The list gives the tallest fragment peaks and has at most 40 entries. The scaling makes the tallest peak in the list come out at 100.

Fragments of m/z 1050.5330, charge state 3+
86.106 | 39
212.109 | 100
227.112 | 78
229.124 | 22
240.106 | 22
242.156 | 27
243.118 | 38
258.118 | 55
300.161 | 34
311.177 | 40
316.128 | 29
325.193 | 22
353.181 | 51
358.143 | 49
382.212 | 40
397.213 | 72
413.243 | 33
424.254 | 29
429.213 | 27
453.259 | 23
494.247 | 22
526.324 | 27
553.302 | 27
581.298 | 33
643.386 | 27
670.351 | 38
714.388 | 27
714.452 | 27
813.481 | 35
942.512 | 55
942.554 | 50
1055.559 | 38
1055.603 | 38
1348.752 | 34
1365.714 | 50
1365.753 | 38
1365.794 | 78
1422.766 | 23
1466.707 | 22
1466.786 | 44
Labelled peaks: y5+ = 643.386; y7+ = 813.481; y8+ = 942.554; y9+ = 1055.603; y12+ = 1365.794; b6+ = 670.351; y12-NH3+ = 1348.752; b3-H2O+ = 353.181; b5-H2O+ = 581.298; int PEM = 358.143; int PNVI = 424.254; int IWE = 429.213; int PNVIE = 553.302
Best match: EQLLDAIWEEPEMVTPNVIEVAINQIR, probability 60% or anything else, probability 40%

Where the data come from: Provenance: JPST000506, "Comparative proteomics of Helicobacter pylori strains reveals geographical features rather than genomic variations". Conditions of this sample: organism: Helicobacter pylori. Proteins were proteolysed with trypsin.